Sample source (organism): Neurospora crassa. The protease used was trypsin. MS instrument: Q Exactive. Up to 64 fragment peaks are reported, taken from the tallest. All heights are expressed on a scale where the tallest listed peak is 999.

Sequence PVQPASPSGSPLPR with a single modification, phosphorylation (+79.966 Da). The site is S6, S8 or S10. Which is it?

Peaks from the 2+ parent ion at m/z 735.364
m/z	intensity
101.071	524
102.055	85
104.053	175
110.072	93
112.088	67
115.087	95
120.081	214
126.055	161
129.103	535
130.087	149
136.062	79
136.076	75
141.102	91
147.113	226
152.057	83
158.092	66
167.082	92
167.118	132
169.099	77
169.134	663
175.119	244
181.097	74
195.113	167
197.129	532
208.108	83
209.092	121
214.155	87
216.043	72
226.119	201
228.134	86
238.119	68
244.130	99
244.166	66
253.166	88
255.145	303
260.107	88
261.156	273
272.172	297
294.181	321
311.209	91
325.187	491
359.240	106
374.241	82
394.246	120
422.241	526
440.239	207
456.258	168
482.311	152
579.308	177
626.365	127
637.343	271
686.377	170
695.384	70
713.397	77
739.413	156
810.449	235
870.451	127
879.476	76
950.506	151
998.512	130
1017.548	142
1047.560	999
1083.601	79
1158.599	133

Assigned site S6: PVQPAS(ph)PSGSPLPR. Looking at y(7) at 713.397 and y(8) at 810.449, the match is with S6, not with S8. Putting the modification on S6 matches y(6) at 626.365, y(7) at 713.397 and y(8) at 810.449; putting it on S10 does not.

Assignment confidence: 99%
What each peak is: 101.071 imm. Q; 112.088 imm. R-NH3; 141.102 PA-CO internal; 158.092 y(1)-NH3; 169.099 PA internal; 169.134 a(2); 175.119 y(1); 197.129 b(2); 226.119 QP internal; 228.134 VQ internal; 255.145 y(2)-NH3; 272.172 y(2); 325.187 b(3); 394.246 a(4); 422.241 b(4); 440.239 y(9)-H3PO4^2+; 482.311 y(4); 626.365 y(6); 686.377 prec-H3PO4^2+; 695.384 y(7)-H2O; 713.397 y(7); 810.449 y(8); 879.476 y(9)-H3PO4; 950.506 y(10)-H3PO4; 1047.560 y(11)-H3PO4